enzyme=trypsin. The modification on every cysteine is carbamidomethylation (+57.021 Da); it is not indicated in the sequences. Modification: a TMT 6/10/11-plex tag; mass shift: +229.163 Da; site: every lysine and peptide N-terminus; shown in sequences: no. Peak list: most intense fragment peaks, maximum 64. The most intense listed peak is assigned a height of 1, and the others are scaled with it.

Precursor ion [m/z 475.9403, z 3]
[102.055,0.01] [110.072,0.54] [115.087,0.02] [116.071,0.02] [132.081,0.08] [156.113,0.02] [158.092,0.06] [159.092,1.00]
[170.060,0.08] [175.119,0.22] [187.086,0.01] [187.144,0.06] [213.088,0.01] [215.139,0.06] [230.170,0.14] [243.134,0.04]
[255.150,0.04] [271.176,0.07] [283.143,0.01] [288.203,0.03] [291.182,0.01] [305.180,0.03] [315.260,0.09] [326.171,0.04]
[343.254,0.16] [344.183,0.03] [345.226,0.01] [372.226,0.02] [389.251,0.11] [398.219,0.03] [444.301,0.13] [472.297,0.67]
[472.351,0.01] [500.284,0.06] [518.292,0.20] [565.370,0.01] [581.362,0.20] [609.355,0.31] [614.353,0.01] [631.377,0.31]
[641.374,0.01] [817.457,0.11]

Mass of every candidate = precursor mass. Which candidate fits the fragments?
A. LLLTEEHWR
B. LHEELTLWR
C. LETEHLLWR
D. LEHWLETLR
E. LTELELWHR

Answer: D
For the b and y ions, the match counts are 2 for A, 5 for B, 3 for C, 11 for D and 3 for E.

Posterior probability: 99%
Fragment ions:
  175.12 y1
  288.20 y2
  389.25 y3
  518.29 y4
  631.38 y5
  817.46 y6
  343.25 b1
  472.30 b2
  609.36 b3
  305.18 b3++
  398.22 b4++
  158.09 y1-NH3
  271.18 y2-NH3
  372.23 y3-NH3
  500.28 y4-H2O
  614.35 y5-NH3
  315.26 a1
  444.30 a2
  581.36 a3
  187.14 internal TL-CO
  215.14 internal TL
  243.13 internal LE
  326.17 internal LET-H2O
  344.18 internal LET
  102.06 immonium E
  110.07 immonium H
  159.09 immonium W
  230.17 cleaved tag